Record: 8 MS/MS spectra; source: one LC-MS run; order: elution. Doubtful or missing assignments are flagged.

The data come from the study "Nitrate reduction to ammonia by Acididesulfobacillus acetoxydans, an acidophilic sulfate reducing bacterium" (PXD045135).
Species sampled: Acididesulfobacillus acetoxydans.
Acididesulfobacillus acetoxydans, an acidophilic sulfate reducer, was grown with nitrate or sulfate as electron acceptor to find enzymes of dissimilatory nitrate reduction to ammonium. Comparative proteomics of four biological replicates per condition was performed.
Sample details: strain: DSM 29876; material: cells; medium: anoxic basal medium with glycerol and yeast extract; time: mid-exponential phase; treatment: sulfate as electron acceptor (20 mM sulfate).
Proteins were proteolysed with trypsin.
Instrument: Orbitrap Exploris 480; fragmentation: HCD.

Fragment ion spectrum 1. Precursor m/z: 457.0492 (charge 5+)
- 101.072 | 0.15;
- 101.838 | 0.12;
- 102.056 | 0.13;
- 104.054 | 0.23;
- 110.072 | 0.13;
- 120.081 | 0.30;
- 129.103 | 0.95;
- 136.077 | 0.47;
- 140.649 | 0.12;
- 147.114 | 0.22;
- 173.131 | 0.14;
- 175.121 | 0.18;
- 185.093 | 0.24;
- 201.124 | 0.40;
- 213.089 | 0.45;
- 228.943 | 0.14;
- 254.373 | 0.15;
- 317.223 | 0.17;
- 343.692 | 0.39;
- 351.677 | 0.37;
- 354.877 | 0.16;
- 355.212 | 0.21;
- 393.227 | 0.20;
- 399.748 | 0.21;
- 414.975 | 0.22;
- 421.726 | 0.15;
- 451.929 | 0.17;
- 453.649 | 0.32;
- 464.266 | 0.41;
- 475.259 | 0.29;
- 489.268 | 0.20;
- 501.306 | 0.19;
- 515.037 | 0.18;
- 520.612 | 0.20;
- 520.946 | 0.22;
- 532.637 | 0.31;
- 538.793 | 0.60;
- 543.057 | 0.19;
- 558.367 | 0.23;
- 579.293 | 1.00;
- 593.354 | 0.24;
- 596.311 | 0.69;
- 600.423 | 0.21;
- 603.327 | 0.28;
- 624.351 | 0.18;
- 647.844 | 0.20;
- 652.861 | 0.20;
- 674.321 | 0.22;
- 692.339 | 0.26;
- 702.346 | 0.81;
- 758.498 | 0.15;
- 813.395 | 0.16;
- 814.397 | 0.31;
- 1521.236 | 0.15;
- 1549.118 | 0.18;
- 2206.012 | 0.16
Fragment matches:
- y1+ +R, 175.12
- y7++, 399.75
- y9++ +YD, 538.79
- y10++ +D, 596.31
- y11++ +L, 652.86
- b8++, 489.27
- b10++ +LD, 603.33
- precursor-NH3^5, 453.65
- E immonium, 102.06
- Y immonium, 136.08
Ranking:
1) RKENGKYTLDYDRPLSIGR [0.90]
PTMs: none | Share of listed intensity explained: 21% | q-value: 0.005 | Measured neutral mass: 2280.210 Da

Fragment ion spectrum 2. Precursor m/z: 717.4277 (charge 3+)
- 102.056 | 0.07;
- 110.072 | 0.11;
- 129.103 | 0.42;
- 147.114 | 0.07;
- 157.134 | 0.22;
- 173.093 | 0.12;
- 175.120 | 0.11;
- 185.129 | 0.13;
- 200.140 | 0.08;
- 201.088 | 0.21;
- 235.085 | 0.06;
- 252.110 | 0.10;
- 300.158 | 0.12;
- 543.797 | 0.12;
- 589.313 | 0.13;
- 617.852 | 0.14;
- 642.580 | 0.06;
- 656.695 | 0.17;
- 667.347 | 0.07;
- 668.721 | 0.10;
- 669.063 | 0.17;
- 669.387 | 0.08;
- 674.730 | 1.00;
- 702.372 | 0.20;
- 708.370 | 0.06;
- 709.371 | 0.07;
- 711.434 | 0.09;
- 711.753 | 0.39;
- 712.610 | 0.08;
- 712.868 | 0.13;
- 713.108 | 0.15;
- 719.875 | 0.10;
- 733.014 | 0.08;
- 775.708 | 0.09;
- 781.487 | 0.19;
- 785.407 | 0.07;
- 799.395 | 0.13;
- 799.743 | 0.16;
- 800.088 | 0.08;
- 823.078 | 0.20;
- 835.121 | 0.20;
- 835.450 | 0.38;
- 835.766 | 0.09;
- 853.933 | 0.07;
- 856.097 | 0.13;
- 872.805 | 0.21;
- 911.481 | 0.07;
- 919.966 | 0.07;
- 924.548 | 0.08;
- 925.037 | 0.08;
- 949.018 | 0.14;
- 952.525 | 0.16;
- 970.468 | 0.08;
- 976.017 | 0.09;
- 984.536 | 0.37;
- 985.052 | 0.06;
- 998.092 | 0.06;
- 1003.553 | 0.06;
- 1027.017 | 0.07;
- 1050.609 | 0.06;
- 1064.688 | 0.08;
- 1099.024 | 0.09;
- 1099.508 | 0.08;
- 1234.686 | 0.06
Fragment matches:
- y1+ +K, 147.11
- y9+, 1064.69
- y13++, 781.49
- b5+, 589.31
- b9++, 543.80
- y1-H2O+, 129.10
- precursor-NH3+++, 711.75
- E immonium, 102.06
Ranking:
1) RFLGDNVQRPLLVLPERK [0.60]
2) anything else [0.40]
Measured neutral mass: 2149.261 Da

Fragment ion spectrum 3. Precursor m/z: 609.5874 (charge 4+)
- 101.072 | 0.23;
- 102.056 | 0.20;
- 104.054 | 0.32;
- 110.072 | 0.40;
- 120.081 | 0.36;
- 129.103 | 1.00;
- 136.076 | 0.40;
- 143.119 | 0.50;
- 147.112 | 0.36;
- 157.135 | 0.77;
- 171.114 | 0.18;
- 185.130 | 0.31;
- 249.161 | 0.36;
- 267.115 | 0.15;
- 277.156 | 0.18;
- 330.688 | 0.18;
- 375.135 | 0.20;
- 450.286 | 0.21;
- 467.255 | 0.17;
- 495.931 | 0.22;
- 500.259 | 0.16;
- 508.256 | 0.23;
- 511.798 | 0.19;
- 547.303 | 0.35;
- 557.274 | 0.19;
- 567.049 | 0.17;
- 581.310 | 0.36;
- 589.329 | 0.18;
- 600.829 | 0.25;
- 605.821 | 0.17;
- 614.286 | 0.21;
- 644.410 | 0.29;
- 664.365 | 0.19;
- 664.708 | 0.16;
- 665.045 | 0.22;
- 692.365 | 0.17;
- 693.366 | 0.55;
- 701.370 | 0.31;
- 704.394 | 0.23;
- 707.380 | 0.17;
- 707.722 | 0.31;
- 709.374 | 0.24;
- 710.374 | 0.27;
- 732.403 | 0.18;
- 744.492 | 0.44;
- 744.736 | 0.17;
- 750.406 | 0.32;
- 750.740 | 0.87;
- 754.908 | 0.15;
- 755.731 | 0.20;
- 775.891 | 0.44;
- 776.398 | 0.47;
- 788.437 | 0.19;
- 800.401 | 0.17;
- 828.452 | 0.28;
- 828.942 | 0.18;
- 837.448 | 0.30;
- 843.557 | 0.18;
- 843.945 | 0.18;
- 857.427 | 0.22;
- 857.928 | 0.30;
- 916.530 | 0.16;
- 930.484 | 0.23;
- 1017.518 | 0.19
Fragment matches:
- y1+ +K, 147.11
- y3+ +FR, 450.29
- y7+, 837.45
- y12++, 693.37
- y15++ +GML, 843.95
- y20+++, 755.73
- b2+ +AV, 171.11
- b5+ +EHA, 508.26
- b14+++, 495.93
- b16++ +LG, 828.45
- y1-H2O+, 129.10
- y5-NH3+, 692.37
- y8-NH3++, 467.26
- a2+, 143.12
- Q immonium, 101.07
- E immonium, 102.06
- M immonium, 104.05
- H immonium, 110.07
- F immonium, 120.08
Ranking:
1) AVEHAIKGMLPHNSLGAQMFRK [0.90]
PTMs: none | Share of listed intensity explained: 34% | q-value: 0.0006 | Measured neutral mass: 2434.320 Da

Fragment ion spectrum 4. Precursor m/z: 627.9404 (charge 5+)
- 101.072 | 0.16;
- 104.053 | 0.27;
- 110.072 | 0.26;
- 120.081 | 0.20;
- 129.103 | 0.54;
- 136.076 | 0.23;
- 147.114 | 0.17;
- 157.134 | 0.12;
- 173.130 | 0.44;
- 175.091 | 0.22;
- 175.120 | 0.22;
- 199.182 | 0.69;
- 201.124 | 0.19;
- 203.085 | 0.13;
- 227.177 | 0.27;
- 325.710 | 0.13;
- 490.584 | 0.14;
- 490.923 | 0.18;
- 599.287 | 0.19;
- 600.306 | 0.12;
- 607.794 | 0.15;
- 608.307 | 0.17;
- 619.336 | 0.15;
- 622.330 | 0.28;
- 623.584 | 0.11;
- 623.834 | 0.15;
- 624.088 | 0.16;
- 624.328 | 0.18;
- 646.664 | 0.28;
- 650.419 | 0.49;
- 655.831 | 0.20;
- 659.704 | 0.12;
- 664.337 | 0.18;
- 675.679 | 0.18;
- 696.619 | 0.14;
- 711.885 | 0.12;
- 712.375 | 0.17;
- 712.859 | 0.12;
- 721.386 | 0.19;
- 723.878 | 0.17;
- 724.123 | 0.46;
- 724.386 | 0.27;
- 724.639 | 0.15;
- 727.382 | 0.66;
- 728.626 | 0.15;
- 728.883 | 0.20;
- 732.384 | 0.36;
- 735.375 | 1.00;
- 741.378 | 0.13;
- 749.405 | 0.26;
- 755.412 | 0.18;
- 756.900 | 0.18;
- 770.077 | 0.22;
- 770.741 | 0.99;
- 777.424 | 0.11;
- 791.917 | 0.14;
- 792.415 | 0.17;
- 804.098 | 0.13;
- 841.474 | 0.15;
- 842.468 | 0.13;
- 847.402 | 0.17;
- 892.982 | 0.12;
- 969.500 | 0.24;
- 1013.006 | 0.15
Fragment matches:
- y1+ +R, 175.12
- y5+, 650.42
- y5++, 325.71
- y11++, 622.33
- y13++ +PE, 735.38
- y13+++, 490.58
- y14++ +I, 791.92
- b2+ +LI, 227.18
- b14++, 777.42
- b13-H2O++, 711.89
- b13-NH3++, 712.38
- a2+, 199.18
- Q immonium, 101.07
- M immonium, 104.05
- H immonium, 110.07
- Y immonium, 136.08
- y13+++ 13C, 490.92
- y14++ 13C, 792.42
Ranking:
1) LIQGGETKEYLAHLIPEGGYNAMPKLHR [0.90]
PTMs: none | Share of listed intensity explained: 33% | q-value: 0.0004 | Measured neutral mass: 3134.666 Da

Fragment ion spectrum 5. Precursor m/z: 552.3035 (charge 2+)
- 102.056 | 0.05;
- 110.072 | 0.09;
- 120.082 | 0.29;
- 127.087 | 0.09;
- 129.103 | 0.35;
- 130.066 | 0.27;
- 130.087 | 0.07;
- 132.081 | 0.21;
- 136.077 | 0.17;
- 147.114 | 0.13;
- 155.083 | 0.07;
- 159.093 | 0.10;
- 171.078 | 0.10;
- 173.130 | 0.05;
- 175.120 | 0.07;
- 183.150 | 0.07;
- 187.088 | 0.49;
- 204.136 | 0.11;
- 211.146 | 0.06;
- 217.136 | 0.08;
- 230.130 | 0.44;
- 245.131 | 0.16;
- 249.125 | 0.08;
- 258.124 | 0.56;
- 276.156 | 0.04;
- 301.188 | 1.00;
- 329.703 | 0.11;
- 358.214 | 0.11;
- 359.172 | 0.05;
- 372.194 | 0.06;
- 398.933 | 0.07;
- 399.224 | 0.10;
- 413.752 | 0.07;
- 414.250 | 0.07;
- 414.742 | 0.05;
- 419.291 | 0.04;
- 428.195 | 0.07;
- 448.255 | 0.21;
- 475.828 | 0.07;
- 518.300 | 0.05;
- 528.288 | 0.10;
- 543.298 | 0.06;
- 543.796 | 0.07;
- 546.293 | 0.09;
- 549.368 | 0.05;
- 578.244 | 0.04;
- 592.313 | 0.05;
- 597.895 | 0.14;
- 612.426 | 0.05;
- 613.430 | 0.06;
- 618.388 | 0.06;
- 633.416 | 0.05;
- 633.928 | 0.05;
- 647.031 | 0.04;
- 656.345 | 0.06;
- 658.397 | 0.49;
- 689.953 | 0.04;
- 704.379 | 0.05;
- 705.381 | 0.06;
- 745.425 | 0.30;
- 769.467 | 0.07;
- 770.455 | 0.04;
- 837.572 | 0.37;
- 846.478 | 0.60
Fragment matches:
- y1+ +K, 147.11
- y2+ +G, 204.14
- y3+ +P, 301.19
- y4+ +F, 448.26
- y6+ +PL, 658.40
- y6++, 329.70
- y7+ +S, 745.43
- y8+ +T, 846.48
- b2+ +AW, 258.12
- b3+ +T, 359.17
- b6+ +SPL, 656.35
- y1-H2O+, 129.10
- y1-NH3+, 130.09
- y8-H2O++, 414.74
- b4-H2O+, 428.20
- a2+, 230.13
- precursor-H2O++, 543.30
- precursor-NH3++, 543.80
- internal PG-CO, 127.09
- internal PG, 155.08
- internal PL-CO, 183.15
- internal PL, 211.15
- internal FP-CO, 217.14
- internal FP, 245.13
- internal PLF, 358.21
- internal TSPL, 399.22
- F immonium, 120.08
- W immonium, 159.09
Ranking:
1) AWTSPLFPGK [0.99]
PTMs: none | Share of listed intensity explained: 63% | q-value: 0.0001 | Measured neutral mass: 1102.592 Da

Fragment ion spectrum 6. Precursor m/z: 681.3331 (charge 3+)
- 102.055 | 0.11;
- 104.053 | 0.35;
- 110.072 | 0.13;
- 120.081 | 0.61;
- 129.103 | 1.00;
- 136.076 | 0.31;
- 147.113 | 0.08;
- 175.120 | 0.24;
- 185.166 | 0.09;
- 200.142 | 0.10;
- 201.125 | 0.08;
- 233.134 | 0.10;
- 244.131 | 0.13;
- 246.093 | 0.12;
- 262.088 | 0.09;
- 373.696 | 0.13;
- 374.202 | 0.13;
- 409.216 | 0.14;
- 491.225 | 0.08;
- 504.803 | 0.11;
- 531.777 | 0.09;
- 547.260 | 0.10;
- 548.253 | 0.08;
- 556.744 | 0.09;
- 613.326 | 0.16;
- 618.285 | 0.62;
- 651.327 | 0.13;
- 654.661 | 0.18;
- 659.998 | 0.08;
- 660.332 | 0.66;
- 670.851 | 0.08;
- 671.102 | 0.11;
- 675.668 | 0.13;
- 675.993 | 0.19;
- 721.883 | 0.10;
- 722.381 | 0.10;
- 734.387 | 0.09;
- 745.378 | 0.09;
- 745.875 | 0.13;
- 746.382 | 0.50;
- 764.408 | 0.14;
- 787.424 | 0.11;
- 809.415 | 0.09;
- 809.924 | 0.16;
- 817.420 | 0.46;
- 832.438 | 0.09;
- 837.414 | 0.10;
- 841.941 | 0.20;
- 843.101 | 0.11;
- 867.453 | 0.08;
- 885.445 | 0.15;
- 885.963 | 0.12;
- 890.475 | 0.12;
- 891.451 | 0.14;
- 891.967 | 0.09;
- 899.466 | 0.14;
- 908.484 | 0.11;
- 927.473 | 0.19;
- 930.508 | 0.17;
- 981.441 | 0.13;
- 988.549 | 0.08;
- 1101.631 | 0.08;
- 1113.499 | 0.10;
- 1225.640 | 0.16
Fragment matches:
- y1+ +R, 175.12
- y5+, 618.29
- y6+ +K, 746.38
- y6++, 373.70
- y7+ +A, 817.42
- y7++, 409.22
- y8+ +L, 930.51
- y13++, 745.38
- y14++ +K, 809.42
- b2+ +M(+15.99)N, 262.09
- b8+, 981.44
- b8++, 491.23
- b9++ +M, 556.74
- precursor-CH4SO+++, 660.00
- E immonium, 102.06
- M immonium, 104.05
- Y immonium, 136.08
- y13++ 13C, 745.88
Ranking:
1) M(+15.99)NYKDIAEMLAKAENER [0.99]
PTMs: oxidation on M1 | Share of listed intensity explained: 34% | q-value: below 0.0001 | Measured neutral mass: 2040.977 Da

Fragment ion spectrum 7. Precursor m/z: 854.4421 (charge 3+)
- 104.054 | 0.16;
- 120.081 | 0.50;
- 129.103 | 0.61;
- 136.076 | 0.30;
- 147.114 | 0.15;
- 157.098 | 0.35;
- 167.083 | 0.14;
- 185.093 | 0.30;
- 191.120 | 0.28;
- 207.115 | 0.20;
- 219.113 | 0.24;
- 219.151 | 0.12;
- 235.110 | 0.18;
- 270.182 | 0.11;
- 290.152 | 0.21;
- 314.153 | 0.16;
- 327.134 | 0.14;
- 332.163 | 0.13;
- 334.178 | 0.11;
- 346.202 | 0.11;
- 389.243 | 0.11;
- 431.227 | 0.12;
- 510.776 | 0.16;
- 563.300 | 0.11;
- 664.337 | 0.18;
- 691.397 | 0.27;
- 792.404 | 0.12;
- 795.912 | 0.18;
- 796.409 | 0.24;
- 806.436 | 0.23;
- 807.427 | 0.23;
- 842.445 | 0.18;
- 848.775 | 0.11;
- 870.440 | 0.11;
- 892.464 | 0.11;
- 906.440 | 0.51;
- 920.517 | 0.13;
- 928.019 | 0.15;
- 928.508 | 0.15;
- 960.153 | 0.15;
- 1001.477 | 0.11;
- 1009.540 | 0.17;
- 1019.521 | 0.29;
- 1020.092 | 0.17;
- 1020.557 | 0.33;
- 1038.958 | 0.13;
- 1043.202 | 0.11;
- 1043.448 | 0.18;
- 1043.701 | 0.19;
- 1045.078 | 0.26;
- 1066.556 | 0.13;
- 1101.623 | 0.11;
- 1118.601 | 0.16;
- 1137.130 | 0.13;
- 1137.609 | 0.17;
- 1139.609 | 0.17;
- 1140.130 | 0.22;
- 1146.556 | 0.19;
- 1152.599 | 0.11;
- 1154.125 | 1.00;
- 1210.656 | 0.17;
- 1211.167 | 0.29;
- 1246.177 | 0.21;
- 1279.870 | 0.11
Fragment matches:
- y1+ +K, 147.11
- y3+ +LE, 389.24
- y5+ +M(+15.99)Q, 664.34
- y6+ +Q, 792.40
- y7+ +N, 906.44
- y8+ +I, 1019.52
- y19++, 1146.56
- b2+ +VG, 157.10
- b3+ +L, 270.18
- b10+, 1139.61
- y7-CH4SO+, 842.45
- a2+, 129.10
- precursor-NH3+++, 848.78
- M immonium, 104.05
Ranking:
1) VGLPWEKDTLMGSQINQM(+15.99)QLEK [0.90]
PTMs: oxidation on M18 | Share of listed intensity explained: 25% | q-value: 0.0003 | Measured neutral mass: 2560.304 Da

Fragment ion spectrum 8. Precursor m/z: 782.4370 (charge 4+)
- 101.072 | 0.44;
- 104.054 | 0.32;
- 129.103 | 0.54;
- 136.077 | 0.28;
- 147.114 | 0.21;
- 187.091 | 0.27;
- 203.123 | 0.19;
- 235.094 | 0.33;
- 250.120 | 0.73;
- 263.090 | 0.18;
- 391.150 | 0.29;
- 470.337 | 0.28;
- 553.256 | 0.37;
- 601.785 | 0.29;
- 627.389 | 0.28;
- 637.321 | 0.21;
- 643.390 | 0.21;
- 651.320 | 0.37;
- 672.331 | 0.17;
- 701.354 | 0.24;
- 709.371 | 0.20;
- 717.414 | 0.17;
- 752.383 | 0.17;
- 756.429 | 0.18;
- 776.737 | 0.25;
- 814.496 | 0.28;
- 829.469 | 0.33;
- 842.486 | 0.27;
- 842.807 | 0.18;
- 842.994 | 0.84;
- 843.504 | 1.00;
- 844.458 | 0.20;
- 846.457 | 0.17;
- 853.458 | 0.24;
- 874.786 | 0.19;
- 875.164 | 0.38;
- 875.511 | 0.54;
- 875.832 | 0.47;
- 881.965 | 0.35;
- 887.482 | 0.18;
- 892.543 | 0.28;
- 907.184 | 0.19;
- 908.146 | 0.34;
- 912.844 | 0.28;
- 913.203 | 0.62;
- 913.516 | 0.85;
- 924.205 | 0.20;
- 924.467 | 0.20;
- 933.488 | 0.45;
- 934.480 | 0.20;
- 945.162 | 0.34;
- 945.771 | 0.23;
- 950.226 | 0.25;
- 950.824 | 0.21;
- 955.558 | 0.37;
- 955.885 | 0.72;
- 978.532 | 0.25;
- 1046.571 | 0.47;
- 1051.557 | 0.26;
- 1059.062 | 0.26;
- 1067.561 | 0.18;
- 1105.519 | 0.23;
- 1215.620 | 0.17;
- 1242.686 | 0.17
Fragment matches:
- y1+ +K, 147.11
- y4+ +PLI, 470.34
- y14++, 814.50
- y15++ +G, 842.99
- y16++ +V, 892.54
- y23+++, 875.16
- y24+++ +L, 912.84
- y25+++ +Q, 955.56
- b2+ +MM, 263.09
- b3+ +Q, 391.15
- b10+, 1215.62
- b11++ +Q, 672.33
- y1-H2O+, 129.10
- b16-H2O++, 881.97
- a2+, 235.09
- Q immonium, 101.07
- M immonium, 104.05
- y15++ 13C, 843.50
- y25+++ 13C, 955.89
Ranking:
1) MMQLVNRDLNQVGPAILEINRNHPLIK [0.90]
PTMs: none | Share of listed intensity explained: 36% | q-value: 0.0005 | Measured neutral mass: 3125.719 Da
Probably co-isolated: MVNIAMHGHNPVLSEMVVAAAR (3+, m/z 783.07): y7+ 717.41, y8+ 846.46, y9+ 933.49, y10+ 1046.57